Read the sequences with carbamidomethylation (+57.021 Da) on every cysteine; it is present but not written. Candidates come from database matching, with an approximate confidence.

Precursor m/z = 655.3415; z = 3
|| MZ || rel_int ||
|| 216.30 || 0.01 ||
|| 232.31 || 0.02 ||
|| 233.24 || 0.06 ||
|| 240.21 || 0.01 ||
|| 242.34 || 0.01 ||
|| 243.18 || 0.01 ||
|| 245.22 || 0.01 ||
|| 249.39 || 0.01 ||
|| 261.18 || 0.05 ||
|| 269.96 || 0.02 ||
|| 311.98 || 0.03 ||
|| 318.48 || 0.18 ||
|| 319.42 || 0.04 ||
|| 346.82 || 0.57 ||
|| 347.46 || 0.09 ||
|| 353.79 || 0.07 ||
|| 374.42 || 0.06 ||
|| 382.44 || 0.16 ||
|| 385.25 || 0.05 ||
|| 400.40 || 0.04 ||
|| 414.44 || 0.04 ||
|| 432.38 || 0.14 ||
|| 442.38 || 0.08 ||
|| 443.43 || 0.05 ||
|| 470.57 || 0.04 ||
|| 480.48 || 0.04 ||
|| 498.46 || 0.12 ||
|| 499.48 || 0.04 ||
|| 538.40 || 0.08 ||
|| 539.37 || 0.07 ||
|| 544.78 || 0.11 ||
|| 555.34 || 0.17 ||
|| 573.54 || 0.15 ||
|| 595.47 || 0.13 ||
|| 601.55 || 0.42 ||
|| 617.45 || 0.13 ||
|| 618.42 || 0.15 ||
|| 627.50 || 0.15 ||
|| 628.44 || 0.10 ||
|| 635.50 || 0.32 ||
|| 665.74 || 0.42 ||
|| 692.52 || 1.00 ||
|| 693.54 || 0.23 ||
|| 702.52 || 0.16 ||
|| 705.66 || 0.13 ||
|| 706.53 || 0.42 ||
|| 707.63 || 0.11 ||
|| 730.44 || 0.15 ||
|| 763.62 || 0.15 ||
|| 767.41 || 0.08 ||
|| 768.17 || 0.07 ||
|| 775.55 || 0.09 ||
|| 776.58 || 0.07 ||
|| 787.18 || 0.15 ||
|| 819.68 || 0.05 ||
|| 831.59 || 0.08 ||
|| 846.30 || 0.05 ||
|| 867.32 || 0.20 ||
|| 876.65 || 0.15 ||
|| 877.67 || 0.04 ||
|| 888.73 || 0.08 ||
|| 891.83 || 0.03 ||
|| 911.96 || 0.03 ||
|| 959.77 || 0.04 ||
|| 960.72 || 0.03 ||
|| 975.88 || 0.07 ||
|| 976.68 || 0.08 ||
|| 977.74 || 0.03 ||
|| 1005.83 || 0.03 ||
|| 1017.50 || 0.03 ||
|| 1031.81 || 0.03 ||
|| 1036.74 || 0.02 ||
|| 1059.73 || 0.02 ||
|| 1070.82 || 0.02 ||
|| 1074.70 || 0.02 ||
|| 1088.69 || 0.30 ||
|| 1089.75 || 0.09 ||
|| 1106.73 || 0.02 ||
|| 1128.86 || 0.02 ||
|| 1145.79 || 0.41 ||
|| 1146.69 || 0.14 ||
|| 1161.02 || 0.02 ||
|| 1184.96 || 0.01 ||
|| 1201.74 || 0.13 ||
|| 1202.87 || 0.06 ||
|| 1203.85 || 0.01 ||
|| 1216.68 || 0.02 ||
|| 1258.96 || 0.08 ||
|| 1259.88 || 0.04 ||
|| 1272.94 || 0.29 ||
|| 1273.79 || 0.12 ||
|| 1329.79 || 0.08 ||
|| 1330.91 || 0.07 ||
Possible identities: no peptide assigned
Measured neutral mass: 1963.003 Da

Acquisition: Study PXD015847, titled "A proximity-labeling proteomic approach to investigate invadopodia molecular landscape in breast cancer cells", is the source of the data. Sample: Homo sapiens. Experimental condition: strain: MDA-MB-231; material: cells; extract: avidin pulldown of biotinylated proteins. Digestion: trypsin. Instrument = LTQ Orbitrap Velos. Low-resolution MS/MS; allow 0.5 m/z on fragment masses.